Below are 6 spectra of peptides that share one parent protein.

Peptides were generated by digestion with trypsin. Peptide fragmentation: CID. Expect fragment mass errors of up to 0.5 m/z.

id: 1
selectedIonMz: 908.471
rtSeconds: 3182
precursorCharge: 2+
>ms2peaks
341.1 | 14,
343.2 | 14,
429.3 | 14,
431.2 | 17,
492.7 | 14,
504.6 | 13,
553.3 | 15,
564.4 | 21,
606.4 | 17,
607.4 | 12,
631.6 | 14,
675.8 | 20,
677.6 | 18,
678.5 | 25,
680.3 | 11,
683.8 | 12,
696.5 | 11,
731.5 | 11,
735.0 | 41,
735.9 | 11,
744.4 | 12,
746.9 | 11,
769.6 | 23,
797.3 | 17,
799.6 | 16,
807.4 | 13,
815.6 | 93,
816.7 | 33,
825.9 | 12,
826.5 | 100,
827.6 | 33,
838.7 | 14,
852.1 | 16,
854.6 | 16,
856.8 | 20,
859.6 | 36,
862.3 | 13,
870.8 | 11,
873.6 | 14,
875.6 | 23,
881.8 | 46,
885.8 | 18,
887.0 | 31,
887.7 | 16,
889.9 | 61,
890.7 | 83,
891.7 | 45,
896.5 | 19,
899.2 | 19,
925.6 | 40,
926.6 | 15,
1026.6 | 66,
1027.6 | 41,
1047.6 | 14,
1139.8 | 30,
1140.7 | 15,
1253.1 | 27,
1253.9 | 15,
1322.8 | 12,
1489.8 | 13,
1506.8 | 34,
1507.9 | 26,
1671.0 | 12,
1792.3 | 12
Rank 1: IAYSEIITVGTDKDYK [very high]
Ions assigned: 826.5 = y7, 1026.6 = y9, 1027.6 = y9 13C, 735.0 = y13++, 925.6 = y8, 1506.8 = b14, 827.6 = y7 13C, 1139.8 = y10, 1507.9 = b14 13C, 769.6 = y6, 564.4 = b5, 677.6 = b6, 852.1 = y15++, 1140.7 = y10 13C, 553.3 = y4, 926.6 = y8 13C, 873.6 = b8-H2O, 1047.6 = b10, 1489.8 = b14-NH3

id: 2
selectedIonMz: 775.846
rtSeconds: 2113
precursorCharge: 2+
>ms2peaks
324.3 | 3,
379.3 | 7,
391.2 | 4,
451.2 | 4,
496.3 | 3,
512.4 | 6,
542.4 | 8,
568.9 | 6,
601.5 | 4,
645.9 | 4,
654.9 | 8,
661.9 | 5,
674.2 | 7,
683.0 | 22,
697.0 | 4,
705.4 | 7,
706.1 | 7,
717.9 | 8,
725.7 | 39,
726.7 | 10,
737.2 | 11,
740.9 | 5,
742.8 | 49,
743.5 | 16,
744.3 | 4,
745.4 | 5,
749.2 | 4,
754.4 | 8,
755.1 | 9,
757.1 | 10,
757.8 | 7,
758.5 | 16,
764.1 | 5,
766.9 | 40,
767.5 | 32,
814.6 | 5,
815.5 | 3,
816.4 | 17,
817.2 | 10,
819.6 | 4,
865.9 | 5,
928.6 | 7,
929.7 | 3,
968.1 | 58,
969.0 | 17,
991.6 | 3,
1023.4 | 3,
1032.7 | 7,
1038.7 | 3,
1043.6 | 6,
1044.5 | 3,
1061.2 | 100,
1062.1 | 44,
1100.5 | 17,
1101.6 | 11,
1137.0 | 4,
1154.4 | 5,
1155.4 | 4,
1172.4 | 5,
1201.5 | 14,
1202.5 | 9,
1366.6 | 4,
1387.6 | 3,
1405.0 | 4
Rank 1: VSYTGDNGNTYTMK [very high]
Ions assigned: 766.9 = prec-H2O++, 683.0 = y12++, 1100.5 = y10, 1201.5 = y11, 737.2 = b7, 1101.6 = y10 13C, 757.1 = y6, 1202.5 = y11 13C, 542.4 = y4, 379.3 = y3, 1043.6 = y9, 1154.4 = b11-H2O, 1172.4 = b11, 451.2 = b4, 1387.6 = b13-NH3, 1044.5 = y9 13C

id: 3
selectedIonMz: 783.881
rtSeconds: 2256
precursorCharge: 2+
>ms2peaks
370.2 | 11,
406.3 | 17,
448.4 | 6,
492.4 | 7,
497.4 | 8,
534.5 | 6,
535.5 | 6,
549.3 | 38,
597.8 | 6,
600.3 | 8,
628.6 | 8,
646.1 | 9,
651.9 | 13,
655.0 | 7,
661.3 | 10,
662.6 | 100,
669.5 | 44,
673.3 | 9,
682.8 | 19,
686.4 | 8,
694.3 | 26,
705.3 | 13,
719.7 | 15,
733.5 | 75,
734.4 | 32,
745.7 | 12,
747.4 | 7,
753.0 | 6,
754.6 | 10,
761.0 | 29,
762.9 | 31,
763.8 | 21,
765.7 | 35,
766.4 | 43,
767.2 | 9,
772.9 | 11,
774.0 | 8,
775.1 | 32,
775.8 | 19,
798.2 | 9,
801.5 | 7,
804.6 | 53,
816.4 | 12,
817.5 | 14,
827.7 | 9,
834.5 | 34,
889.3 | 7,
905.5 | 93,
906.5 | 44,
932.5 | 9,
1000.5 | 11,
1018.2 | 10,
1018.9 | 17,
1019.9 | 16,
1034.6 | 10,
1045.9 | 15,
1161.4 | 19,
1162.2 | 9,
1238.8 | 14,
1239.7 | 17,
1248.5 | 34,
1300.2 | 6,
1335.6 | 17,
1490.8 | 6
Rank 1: NDVGYITAAQQSSGR [very high]
Ions assigned: 662.6 = y6 or b6, 905.5 = y9, 733.5 = y7, 804.6 = y8, 906.5 = y9 13C, 669.5 = y13++, 549.3 = b5, 1248.5 = b12, 834.5 = b8, 775.1 = prec-H2O++, 734.4 = y7 13C, 1161.4 = b11, 1335.6 = b13, 406.3 = y4, 817.5 = b8-NH3, 1238.8 = y12, 816.4 = b8-H2O, 1000.5 = y10-H2O, 1162.2 = b11 13C, 534.5 = y5

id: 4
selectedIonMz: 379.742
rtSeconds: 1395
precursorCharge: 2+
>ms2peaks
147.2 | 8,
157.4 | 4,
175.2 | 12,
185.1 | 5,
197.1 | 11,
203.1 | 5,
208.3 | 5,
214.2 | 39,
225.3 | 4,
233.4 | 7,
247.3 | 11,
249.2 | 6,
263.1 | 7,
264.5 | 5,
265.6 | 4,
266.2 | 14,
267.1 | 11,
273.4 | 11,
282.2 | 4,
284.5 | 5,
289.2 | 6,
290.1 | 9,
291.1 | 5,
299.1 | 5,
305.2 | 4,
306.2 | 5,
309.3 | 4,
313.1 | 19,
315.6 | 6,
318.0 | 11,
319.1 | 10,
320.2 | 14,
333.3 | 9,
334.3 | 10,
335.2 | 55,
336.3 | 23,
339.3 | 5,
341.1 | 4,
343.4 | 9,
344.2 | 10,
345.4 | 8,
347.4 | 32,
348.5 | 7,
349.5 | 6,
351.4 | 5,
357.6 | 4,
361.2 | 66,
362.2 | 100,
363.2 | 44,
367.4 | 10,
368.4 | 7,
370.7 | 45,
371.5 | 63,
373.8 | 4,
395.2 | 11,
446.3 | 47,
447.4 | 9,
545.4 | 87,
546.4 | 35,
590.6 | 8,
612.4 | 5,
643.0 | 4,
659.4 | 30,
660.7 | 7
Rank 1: VNVVTVK [high]
Ions assigned: 545.4 = y5, 446.3 = y4, 370.7 = prec-H2O++, 214.2 = b2, 546.4 = y5 13C, 347.4 = y3, 659.4 = y6, 313.1 = b3, 395.2 = b4-NH3, 273.4 = y5++, 197.1 = b2-NH3, 447.4 = y4 13C, 147.2 = y1, 612.4 = b6

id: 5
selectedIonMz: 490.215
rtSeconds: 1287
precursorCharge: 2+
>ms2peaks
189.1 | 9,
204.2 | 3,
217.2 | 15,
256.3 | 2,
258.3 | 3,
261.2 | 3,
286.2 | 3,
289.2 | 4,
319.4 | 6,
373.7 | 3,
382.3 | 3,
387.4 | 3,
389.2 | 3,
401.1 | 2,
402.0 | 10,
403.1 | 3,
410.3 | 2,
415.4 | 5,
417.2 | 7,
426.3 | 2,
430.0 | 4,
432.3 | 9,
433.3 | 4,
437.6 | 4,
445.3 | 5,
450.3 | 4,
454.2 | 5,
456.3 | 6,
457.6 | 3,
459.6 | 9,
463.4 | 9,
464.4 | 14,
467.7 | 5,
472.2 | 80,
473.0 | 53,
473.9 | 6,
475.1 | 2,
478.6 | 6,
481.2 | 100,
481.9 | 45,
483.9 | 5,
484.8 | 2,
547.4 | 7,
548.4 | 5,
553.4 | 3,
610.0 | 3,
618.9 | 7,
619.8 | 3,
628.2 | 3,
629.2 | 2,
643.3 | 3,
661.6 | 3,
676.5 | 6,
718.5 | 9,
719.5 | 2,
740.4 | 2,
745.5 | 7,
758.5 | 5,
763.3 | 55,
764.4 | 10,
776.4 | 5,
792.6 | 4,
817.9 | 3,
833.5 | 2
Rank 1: DTSEDLDGK [very high]
Ions assigned: 481.2 = prec-H2O++, 763.3 = y7, 217.2 = b2, 764.4 = y7 13C, 189.1 = a2, 432.3 = y4, 547.4 = y5, 745.5 = y7-H2O, 319.4 = y3, 676.5 = y6, 758.5 = b7-H2O, 776.4 = b7, 286.2 = b3-H2O, 643.3 = b6-H2O, 204.2 = y2, 833.5 = b8

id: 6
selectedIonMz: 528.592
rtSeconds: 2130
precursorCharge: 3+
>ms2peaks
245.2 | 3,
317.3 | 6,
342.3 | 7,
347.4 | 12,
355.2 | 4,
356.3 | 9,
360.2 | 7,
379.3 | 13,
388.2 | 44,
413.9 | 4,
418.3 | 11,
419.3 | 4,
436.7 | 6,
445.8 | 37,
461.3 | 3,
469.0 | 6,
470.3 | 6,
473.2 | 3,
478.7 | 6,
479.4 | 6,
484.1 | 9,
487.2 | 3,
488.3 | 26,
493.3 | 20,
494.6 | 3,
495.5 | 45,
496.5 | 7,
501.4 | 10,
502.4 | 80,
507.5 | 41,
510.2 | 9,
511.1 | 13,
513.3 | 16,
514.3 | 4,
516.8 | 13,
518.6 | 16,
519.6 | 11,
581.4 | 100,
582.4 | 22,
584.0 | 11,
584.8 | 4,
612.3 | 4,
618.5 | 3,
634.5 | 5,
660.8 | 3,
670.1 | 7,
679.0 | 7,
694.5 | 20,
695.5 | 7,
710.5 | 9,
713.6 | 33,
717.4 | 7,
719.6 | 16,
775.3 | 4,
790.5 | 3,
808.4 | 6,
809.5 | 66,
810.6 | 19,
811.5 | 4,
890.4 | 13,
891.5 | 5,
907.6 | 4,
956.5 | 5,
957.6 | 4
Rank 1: GTKEDPM[Oxidation]DIYTAVK [very high]
Ions assigned: 581.4 = y5, 502.4 = b9++, 809.5 = y7, 388.2 = b7++, 445.8 = b8++, 713.6 = y12++, 582.4 = y5 13C, 493.3 = b9-H2O++, 694.5 = y6, 810.6 = y7 13C, 719.6 = b13++, 513.3 = b5-H2O, 518.6 = y9-H2O++, 379.3 = b7-H2O++, 890.4 = b8, 418.3 = y4, 584.0 = b10++, 710.5 = b13-H2O++, 695.5 = y6 13C, 317.3 = y3, 956.5 = y8, 634.5 = b11++, 891.5 = b8 13C, 775.3 = b7, 957.6 = y8 13C, 419.3 = y4 13C

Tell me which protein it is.
Putative cell wall binding repeat-containing protein (SAMN02745229_04032, A0A1M6G673, Butyrivibrio fibrisolvens).